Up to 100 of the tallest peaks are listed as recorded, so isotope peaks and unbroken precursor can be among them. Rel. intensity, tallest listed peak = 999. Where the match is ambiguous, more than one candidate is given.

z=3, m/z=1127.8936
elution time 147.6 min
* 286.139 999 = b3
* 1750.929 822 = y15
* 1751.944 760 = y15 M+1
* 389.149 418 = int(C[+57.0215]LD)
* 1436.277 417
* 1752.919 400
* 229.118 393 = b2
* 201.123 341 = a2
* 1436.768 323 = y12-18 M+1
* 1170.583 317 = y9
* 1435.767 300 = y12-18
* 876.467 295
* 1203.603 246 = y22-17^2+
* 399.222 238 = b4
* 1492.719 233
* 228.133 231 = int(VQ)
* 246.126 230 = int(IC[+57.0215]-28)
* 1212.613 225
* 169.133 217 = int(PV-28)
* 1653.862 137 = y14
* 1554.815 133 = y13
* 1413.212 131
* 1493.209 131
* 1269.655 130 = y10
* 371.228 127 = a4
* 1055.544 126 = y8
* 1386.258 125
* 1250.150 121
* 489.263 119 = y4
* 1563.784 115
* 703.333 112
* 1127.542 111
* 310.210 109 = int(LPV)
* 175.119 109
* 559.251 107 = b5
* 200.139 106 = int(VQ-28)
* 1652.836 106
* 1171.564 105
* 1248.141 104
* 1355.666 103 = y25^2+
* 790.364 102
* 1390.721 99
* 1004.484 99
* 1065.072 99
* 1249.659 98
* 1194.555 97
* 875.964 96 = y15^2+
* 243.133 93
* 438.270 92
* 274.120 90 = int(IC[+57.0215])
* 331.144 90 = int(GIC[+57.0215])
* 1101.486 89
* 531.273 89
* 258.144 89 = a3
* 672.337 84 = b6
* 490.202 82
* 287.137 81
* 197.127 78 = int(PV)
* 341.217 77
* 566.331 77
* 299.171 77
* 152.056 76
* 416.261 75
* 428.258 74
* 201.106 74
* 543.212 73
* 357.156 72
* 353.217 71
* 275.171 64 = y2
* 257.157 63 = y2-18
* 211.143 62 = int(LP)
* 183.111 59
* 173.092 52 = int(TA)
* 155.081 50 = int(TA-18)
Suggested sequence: DLGIC[+57.0215]LDTANETGASLPVTALVDQFYKDVQK [90%]
Error: -6.5 ppm
Cleavages seen: 13 of 30
From protein: 6-phosphogluconate dehydrogenase domain protein (SPO0792, Q5LVB0)
Position in protein: 241-271
Precursor neutral mass: 3380.659 Da

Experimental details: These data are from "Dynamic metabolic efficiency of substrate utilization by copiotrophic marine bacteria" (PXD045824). The study covers Alteromonas macleodii and Ruegeria pomeroyi DSS-3. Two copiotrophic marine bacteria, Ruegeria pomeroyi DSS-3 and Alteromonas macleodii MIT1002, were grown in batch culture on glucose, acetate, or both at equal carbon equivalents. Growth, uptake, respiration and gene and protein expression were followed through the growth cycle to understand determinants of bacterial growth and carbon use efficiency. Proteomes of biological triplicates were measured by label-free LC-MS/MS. Experimental condition: strain: DSS-3; material: cells; medium: glucose + acetate. Protease used: trypsin. Spectrometer: Orbitrap Fusion.